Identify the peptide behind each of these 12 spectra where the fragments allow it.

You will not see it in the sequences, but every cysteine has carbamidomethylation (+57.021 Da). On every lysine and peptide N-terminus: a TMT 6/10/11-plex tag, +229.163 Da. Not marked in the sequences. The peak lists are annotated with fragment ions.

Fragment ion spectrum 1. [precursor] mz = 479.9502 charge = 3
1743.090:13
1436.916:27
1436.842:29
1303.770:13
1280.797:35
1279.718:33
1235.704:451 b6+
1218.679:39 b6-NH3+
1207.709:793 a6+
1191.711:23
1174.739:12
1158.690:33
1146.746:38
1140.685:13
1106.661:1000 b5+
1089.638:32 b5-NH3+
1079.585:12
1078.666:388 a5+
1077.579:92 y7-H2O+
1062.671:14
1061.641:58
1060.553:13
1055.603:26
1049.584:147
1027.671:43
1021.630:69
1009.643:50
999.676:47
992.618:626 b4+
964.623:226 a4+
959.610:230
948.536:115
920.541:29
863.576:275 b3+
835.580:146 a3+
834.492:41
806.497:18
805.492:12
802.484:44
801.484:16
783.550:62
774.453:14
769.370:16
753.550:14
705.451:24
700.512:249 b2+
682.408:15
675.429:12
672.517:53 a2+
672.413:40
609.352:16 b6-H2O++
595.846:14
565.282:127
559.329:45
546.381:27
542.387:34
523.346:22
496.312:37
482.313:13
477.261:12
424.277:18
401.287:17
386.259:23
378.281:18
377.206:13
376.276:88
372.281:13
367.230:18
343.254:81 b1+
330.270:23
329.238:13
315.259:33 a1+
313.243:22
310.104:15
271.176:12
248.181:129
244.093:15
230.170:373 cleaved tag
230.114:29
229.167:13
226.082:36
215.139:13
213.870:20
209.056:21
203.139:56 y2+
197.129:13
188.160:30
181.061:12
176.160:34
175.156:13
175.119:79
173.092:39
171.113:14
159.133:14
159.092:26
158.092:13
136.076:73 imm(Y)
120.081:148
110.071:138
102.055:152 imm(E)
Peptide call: LKYENELA (very high)
Precursor mass error: +0.5 ppm; Bonds covered: 6 of 7; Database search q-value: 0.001

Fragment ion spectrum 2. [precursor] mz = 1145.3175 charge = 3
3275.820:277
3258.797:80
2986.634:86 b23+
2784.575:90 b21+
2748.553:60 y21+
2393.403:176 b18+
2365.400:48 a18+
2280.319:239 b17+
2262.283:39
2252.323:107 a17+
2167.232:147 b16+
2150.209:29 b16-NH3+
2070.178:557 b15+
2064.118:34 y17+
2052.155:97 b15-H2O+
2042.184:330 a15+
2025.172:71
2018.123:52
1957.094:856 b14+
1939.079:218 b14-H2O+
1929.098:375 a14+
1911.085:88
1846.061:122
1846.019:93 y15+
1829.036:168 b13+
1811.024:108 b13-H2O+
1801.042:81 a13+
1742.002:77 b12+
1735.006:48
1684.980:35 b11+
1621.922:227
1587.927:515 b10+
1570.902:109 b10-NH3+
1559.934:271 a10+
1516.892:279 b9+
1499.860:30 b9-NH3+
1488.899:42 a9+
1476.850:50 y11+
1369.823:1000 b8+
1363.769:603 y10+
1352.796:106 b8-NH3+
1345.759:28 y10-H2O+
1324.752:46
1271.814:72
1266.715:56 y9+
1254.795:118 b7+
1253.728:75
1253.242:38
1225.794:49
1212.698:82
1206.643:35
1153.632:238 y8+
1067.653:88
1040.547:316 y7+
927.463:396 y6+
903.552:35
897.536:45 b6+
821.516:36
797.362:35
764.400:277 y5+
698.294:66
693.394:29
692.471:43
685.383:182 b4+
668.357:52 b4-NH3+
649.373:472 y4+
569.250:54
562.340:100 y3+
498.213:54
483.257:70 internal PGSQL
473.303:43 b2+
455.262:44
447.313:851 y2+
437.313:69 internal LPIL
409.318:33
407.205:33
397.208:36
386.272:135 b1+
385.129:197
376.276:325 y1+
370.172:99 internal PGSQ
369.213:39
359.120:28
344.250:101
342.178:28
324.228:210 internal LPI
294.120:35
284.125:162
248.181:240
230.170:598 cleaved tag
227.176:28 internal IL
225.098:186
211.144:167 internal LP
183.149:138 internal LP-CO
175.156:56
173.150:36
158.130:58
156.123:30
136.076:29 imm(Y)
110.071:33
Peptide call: RSPDVLKDFAPGSQLPILLYDSDAK picked at isotope +1 (very high)
Bonds covered: 22 of 24; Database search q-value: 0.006; Organism: Homo sapiens

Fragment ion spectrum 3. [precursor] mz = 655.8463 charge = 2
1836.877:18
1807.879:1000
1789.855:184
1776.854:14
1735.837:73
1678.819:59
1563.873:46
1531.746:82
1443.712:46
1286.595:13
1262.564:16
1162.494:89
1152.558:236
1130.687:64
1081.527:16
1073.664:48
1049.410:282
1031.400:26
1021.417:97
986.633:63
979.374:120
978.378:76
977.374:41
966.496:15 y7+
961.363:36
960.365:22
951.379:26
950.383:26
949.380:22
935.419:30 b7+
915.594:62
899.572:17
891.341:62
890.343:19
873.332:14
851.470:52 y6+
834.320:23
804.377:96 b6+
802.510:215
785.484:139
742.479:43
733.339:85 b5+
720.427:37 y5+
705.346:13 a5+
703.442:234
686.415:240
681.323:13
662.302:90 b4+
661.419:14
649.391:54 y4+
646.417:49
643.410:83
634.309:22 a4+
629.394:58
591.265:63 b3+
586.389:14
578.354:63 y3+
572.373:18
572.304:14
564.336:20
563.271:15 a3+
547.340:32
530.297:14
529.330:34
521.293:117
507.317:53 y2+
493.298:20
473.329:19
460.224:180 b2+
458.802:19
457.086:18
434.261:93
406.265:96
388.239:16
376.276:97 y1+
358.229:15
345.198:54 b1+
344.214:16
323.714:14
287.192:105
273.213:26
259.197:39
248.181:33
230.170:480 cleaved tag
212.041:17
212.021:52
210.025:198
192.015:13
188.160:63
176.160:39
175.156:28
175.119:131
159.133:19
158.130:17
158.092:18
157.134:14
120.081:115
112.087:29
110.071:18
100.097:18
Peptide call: DDMAAAMK (high)
Precursor mass error: +0.3 ppm; Bonds covered: 7 of 7; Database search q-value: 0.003

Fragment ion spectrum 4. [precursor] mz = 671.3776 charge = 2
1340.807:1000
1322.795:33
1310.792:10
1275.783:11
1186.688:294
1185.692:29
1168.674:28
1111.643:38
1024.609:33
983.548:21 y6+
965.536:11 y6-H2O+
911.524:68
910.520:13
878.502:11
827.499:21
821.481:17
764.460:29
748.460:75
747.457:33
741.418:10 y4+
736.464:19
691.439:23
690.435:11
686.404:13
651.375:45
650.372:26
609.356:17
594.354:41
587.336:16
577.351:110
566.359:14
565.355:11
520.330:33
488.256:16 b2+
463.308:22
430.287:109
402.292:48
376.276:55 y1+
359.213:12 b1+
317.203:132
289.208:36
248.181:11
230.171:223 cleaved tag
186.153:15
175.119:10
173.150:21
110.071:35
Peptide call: EELAYMK (low)

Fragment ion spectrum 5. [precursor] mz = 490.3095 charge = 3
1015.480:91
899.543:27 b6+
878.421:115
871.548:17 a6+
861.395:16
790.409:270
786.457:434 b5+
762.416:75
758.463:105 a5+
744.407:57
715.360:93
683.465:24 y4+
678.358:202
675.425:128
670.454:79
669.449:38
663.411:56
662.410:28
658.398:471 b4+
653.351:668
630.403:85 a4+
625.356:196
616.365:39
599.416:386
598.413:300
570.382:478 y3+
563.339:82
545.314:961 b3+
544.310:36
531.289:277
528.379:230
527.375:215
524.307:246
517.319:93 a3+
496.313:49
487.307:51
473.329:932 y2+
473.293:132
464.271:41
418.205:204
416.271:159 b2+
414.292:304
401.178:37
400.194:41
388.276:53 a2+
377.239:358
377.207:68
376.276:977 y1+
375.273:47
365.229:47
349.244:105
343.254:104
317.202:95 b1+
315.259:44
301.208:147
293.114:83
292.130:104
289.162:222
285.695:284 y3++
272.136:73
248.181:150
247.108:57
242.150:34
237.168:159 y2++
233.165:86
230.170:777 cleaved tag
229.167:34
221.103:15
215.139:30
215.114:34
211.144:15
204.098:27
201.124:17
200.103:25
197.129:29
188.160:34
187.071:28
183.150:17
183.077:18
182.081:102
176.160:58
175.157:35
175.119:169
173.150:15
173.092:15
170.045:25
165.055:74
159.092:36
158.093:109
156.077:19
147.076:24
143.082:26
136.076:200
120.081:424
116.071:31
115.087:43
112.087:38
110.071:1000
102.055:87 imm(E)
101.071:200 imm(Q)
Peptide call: SVELQLPPK (very high)
Precursor mass error: +0.0 ppm; Bonds covered: 8 of 8; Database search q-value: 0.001

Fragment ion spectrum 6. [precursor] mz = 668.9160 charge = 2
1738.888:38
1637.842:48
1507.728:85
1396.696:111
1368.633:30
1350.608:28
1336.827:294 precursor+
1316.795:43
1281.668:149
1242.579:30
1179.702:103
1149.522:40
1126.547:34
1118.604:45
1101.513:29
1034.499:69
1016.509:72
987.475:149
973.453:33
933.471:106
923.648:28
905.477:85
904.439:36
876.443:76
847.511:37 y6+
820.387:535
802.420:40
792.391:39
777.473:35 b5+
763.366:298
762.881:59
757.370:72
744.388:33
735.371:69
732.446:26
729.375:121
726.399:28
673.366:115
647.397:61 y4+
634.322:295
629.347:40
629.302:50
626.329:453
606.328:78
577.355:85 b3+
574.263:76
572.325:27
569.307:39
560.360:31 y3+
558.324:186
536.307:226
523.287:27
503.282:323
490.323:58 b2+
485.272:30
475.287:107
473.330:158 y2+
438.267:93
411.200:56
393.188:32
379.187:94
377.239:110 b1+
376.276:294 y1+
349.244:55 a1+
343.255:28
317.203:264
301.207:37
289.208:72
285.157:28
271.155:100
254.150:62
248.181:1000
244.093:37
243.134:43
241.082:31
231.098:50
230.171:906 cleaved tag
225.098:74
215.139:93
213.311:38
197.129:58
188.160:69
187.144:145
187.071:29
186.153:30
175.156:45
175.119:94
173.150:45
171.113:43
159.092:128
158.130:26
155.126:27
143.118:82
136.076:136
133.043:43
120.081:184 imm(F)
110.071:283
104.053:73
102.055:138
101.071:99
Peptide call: FLSISSPK (high)
Precursor mass error: +0.5 ppm; Bonds covered: 7 of 7; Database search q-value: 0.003; Organism: Homo sapiens

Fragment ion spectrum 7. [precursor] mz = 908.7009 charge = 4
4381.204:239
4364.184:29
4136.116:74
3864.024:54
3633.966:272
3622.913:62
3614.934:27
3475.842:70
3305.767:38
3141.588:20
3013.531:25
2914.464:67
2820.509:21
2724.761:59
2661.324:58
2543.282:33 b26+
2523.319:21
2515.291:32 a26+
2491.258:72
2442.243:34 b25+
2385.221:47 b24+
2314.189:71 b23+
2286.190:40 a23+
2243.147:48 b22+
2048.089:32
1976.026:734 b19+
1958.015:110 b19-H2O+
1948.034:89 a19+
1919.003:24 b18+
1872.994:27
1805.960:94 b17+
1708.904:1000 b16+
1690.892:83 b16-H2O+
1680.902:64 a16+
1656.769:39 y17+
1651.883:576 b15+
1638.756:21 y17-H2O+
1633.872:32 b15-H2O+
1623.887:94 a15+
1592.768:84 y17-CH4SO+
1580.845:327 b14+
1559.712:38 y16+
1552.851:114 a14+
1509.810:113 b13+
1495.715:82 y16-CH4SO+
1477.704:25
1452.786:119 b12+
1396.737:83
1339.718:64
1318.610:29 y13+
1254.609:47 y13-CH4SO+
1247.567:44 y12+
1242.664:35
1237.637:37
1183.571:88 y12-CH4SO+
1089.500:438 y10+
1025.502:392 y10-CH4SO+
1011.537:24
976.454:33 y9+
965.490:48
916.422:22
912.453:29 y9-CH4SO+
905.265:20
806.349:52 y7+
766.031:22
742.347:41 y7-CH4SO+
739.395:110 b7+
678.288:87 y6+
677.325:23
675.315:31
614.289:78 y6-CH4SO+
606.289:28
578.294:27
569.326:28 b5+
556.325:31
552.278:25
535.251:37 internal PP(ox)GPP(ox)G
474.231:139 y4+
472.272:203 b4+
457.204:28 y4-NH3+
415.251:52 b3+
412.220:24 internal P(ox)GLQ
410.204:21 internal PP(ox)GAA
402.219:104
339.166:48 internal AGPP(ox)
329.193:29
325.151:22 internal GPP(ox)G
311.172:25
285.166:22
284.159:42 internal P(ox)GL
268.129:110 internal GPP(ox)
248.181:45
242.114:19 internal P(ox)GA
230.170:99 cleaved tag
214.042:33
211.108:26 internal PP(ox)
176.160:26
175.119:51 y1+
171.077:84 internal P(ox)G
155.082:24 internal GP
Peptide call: GGAGPP(ox)GP(ox)EGGKGAAGPP(ox)GPP(ox)GAAGTP(ox)GLQGM(ox)P(ox)GER (moderate)

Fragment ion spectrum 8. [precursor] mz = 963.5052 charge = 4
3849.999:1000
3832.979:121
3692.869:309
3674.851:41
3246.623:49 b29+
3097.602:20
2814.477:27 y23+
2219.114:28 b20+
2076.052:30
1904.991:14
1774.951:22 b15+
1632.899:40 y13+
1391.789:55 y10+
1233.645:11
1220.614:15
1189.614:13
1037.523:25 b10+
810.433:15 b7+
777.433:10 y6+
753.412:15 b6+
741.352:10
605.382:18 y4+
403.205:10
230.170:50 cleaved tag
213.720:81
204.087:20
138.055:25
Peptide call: GPSGPQGP(ox)GGP(ox)P(ox)GPKGNSGEP(ox)GAP(ox)GSKGDTGAK (very low); GPSGPQGP(ox)GGPP(ox)GP(ox)KGNSGEP(ox)GAP(ox)GSKGDTGAK (very low)
The site of the modification is ambiguous.

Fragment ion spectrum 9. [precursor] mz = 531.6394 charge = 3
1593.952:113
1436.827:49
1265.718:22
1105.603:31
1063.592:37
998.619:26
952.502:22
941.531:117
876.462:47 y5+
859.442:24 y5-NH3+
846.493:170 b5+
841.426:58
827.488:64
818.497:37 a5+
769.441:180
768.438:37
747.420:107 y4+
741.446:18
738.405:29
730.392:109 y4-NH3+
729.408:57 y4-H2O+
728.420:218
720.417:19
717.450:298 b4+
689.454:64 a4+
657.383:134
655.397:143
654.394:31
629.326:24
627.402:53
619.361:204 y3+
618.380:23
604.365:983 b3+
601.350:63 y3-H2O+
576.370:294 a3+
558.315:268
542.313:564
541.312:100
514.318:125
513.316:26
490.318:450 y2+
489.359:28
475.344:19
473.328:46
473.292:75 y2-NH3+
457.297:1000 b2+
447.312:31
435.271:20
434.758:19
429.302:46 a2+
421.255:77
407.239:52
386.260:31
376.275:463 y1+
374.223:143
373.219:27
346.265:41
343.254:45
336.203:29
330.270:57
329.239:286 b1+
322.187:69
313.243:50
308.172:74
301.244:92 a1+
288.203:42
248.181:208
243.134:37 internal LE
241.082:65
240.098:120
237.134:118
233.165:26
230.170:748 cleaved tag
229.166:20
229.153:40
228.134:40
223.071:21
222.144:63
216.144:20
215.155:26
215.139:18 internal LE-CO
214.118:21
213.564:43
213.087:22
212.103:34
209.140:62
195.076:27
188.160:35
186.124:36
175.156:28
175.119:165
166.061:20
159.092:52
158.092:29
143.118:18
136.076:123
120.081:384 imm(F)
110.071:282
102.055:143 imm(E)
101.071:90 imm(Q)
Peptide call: VQFLEQQ(deam)NK (high)
Precursor mass error: -0.7 ppm; Bonds covered: 8 of 8; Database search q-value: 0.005; Organism: Homo sapiens

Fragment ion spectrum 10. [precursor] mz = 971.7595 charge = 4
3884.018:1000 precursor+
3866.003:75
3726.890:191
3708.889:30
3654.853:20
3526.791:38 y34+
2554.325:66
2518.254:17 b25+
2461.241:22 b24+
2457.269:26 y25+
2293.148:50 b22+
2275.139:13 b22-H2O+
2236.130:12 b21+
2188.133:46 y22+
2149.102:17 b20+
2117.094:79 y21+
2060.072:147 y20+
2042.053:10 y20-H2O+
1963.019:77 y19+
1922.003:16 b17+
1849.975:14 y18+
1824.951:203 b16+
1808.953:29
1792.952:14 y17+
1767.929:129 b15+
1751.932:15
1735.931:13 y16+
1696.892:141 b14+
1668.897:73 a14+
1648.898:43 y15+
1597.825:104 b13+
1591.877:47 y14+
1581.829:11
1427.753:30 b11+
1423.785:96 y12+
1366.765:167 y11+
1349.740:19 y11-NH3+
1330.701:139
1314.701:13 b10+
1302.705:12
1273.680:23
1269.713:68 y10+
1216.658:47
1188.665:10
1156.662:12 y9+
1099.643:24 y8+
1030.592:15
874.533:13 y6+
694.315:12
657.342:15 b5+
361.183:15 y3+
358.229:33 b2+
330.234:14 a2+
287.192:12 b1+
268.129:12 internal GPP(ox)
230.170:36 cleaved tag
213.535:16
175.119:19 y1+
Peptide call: GAP(ox)GEKGEGGP(ox)P(ox)GVAGPP(ox)GGSGPAGPP(ox)GPQGVKGER (moderate)

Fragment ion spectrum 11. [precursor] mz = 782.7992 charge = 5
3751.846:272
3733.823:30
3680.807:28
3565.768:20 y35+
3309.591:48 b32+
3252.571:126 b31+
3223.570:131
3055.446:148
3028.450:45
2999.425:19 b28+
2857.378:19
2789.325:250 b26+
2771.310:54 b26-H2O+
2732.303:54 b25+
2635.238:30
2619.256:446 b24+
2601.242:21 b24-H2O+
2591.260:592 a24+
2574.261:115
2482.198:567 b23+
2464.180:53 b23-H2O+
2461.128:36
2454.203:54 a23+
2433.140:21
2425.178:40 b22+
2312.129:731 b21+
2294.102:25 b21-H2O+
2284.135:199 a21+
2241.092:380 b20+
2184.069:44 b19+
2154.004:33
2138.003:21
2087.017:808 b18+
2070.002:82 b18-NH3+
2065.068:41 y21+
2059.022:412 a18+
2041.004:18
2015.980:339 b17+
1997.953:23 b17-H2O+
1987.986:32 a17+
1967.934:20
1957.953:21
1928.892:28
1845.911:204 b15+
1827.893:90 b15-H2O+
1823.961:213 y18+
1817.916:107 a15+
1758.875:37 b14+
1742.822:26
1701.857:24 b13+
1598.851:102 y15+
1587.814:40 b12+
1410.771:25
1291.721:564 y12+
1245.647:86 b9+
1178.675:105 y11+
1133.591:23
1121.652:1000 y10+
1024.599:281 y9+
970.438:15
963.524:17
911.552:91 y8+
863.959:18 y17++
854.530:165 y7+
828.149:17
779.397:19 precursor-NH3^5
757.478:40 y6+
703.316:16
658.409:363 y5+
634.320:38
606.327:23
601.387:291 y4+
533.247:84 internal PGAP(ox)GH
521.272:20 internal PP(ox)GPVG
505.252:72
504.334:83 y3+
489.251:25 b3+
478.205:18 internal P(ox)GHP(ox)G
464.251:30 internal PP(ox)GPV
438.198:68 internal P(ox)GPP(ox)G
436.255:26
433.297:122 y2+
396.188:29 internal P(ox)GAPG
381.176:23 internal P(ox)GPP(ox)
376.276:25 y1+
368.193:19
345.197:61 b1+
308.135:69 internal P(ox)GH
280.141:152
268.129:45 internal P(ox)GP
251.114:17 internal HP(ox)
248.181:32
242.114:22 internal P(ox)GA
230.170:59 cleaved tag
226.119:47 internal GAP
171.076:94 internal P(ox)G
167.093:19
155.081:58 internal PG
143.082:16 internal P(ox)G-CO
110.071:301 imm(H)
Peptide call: DGSP(ox)GGKGDRGENGSP(ox)GAPGAP(ox)GHP(ox)GPP(ox)GPVGPAGK (moderate)

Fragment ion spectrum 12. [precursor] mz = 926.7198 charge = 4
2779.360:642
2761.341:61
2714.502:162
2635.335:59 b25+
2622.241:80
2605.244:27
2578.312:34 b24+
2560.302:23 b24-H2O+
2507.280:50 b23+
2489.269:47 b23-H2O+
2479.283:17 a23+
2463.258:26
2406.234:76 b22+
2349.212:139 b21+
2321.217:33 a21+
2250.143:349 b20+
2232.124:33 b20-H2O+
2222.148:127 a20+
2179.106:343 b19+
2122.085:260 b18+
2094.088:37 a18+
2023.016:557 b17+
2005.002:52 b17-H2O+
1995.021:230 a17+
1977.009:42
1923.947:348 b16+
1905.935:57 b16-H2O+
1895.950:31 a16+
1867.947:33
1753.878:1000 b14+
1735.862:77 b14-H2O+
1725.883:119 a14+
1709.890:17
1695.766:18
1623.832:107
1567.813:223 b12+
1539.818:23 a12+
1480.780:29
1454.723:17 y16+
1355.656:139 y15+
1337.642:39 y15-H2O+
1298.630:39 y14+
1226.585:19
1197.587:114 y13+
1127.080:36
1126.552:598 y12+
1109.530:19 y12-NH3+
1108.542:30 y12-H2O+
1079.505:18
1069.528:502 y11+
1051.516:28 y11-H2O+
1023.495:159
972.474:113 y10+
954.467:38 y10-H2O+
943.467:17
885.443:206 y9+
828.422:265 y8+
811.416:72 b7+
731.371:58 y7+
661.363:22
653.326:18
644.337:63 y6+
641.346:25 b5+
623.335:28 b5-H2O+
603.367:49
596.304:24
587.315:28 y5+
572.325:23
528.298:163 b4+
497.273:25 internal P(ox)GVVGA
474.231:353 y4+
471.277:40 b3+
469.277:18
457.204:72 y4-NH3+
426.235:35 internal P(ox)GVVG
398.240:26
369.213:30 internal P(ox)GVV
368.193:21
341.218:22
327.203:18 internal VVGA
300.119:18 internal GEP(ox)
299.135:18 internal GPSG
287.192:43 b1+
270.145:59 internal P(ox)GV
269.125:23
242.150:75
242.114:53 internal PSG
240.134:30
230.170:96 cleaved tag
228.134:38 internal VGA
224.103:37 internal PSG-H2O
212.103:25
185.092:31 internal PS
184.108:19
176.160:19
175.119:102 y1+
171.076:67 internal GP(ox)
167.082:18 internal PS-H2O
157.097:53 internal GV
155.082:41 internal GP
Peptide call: GPSGP(ox)P(ox)GP(ox)DGNKGEP(ox)GVVGAVGTAGPSGPSGLP(ox)GER (moderate)

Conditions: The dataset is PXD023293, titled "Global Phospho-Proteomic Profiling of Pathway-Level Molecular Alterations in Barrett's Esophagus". Taxonomy: Homo sapiens. Protein digestion was performed with trypsin. Note that the instrument was Q Exactive HF-X. These are deconvoluted peaks, so an ion of higher charge, the precursor included, can appear at its 1+ m/z.